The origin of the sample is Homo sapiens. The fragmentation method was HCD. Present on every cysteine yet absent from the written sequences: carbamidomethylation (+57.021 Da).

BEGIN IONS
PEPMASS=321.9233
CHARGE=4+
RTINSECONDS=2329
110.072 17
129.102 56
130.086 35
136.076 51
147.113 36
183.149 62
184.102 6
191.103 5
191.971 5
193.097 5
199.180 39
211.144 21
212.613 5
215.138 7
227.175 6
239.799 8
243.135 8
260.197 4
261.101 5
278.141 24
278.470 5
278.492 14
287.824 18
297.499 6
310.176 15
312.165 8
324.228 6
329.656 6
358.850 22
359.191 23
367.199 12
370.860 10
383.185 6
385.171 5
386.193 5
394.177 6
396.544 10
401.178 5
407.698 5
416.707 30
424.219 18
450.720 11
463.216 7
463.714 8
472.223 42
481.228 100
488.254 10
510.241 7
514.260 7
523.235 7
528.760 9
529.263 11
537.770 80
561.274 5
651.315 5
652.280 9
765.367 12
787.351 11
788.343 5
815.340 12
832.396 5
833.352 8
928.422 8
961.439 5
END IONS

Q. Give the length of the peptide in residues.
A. Residue count: 11.

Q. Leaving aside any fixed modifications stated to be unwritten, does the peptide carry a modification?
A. Modifications to report: none.

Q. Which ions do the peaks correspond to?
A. 147.11 y1, 310.18 y2, 367.20 y3, 184.10 y3 2+, 424.22 y4, 212.61 y4 2+, 561.27 y5, 359.19 y6 2+, 239.80 y6 3+, 416.71 y7 2+, 278.14 y7 3+, 481.23 y8 2+, 537.77 y9 2+, 358.85 y9 3+, 396.54 y10 3+, 211.14 b2, 324.23 b3, 287.82 b7 3+, 488.25 b9 2+, 129.10 y1-H2O, 130.09 y1-NH3, 407.70 y7-H2O 2+, 472.22 y8-H2O 2+, 528.76 y9-H2O 2+, 183.15 a2, 199.18 int. II-CO, 215.14 int. IE-CO, 227.18 int. II, 243.14 int. IE, 401.18 int. EDR, 514.26 int. IEDR, 110.07 immonium H, 136.08 immonium Y, 529.26 y9-H2O 2+ isotope

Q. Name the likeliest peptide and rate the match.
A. PIIEDRHGGYK
ID confidence: 0.99